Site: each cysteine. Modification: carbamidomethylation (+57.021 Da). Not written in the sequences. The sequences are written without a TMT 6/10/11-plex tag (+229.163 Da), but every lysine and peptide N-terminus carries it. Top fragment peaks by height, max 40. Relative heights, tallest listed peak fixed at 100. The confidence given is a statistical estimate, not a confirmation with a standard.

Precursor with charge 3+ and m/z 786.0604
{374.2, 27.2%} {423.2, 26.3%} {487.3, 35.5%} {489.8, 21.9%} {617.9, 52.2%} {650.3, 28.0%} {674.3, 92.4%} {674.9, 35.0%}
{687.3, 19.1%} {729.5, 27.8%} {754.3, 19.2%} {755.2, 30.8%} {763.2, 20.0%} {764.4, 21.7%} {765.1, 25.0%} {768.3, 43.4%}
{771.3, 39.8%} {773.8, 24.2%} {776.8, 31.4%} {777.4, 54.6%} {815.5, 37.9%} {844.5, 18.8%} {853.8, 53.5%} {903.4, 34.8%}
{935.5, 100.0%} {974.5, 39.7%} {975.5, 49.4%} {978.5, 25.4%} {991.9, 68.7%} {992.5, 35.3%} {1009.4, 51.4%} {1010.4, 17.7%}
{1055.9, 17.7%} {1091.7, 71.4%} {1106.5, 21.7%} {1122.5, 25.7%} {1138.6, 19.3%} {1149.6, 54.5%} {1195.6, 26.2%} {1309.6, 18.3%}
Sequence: ELSQQYQQLDDEYLQAR (0.99)
Mods: only the fixed ones
Elemental formula: C99[13C]4H159N26[15N]O36
Calculated monoisotopic mass: 2355.1546 Da
Mass error: +2.0 ppm
Explained intensity: 55%
Bond coverage: 11 of 16
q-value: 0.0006
Protein: PEP-dependent dihydroxyacetone kinase, phosphoryl donor subunit DhaM (dhaM, P37349)
Fragment matches: 374.2 is y_3, 487.3 is y_4, 489.8 is b_6^2+, 617.9 is b_8^2+, 650.3 is y_5, 674.3 is b_9^2+, 687.3 is b_4, 771.3 is y_12^2+, 815.5 is b_5, 853.8 is b_12^2+, 935.5 is b_13^2+, 978.5 is b_6, 991.9 is b_14^2+, 1009.4 is y_8, 1010.4 is y_8 isotope, 1055.9 is b_15^2+, 1091.7 is b_16^2+, 1106.5 is b_7, 1122.5 is y_9

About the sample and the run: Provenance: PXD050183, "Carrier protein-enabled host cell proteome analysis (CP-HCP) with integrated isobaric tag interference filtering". The biological source of the sample is Escherichia coli. The sample: strain: DH5-alpha; material: cell lysate digest; medium: LB broth. The protease here was trypsin. Instrument = Orbitrap Fusion; fragmentation = CID. The fragment scans are low resolution (about ±0.5 m/z).